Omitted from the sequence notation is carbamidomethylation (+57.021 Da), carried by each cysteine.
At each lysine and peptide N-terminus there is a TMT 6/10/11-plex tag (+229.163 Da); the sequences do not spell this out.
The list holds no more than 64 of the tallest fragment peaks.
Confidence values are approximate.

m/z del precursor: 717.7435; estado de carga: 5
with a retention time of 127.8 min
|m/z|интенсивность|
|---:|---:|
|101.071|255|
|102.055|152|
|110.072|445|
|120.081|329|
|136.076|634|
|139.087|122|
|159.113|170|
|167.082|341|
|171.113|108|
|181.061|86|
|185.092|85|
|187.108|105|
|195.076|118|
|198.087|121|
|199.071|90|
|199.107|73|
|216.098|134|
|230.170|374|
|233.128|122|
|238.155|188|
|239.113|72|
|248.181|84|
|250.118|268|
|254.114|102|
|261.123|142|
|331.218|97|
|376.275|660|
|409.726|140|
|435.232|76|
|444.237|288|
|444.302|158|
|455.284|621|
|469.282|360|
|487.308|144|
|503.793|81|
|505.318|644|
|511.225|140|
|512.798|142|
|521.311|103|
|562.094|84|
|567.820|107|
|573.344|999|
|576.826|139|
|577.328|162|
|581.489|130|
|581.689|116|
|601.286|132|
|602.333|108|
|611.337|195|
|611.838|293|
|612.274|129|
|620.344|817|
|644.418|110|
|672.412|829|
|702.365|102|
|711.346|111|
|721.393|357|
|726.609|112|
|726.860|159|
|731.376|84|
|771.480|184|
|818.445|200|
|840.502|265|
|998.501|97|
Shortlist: {"TLEVVS(+79.97)PSQSVTGSAGHTPYYQS(+79.97)PTDEK selected as M+1": "75%", "TLEVVS(+79.97)PSQSVTGSAGHT(+79.97)PYYQSPTDEK selected as M+1": "5%"}
The peaks do not settle the modification site.
Explained peaks under the best match: y1 at 376.275, y2 at 505.318, y3 at 620.344, y4 at 721.393, y5 at 818.445, y5²⁺ at 409.726, b1 at 331.218, b2 at 444.302, b3 at 573.344, b4 at 672.412, b5 at 771.480, y2-H2O at 487.308, y3-H2O at 602.333, y6-H3PO4²⁺ at 444.237, b6-H3PO4 at 840.502, a4 at 644.418, internal SV-CO at 159.113, internal PS-H2O at 167.082, internal TP-CO at 171.113, internal PS at 185.092, internal SV at 187.108, internal SQ-H2O at 198.087, internal TP at 199.107, internal SQ at 216.098, internal PY-CO at 233.128, internal HT at 239.113, internal PY at 261.123, Q immonium at 101.071, E immonium at 102.055, H immonium at 110.072, Y immonium at 136.076, cleaved tag at 230.170

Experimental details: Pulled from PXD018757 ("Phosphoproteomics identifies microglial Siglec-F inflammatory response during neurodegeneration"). Derived from Mus musculus. Sample conditions: method: TMT labelled, phosphopeptide enrichment, LC-MS/MS. Proteins were proteolysed with trypsin. Ion dissociation was performed by HCD.